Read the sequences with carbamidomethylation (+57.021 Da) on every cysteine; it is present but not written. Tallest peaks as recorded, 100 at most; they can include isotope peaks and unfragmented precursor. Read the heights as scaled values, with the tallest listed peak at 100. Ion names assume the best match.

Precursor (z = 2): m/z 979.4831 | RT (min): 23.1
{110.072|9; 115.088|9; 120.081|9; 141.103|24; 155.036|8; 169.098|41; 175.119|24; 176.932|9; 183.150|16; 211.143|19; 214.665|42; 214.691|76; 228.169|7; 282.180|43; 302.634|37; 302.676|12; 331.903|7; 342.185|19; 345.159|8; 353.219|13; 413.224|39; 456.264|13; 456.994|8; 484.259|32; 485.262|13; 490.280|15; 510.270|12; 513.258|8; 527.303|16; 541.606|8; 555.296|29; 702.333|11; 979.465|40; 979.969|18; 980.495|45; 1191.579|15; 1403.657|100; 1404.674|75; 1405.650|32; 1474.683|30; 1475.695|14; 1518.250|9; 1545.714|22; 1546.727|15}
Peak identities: 175.119 = y1 +R, 490.280 = y4 +MAL, 1191.579 = y9, 1403.657 = y11 +PD, 702.333 = y11^2, 1474.683 = y12 +A, 1545.714 = y13 +A, 169.098 = b2 +AP, 282.180 = b3 +L, 413.224 = b4 +M, 484.259 = b5 +A, 555.296 = b6 +A, 141.103 = a2, 456.264 = a5, 527.303 = a6, 183.150 = int PL-28, 211.143 = int PL, 342.185 = int PLM, 485.262 = b5 iso1, 1475.695 = y12 iso1, 1546.727 = y13 iso1
Best candidate: APLMAAPDWEEKEMALR [0.99]
Precursor mass error: +4.0 ppm | Intensity explained: 52% | Bonds covered: 8 of 16 | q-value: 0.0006

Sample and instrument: Material from Brachypodium distachyon was analysed. Experimental condition: material: leaf; health: healthy; extract: co-immunoprecipitation eluate, in-gel trypsin digest. The digestion used trypsin. Spectra were acquired by HCD fragmentation; the instrument was Q Exactive HF.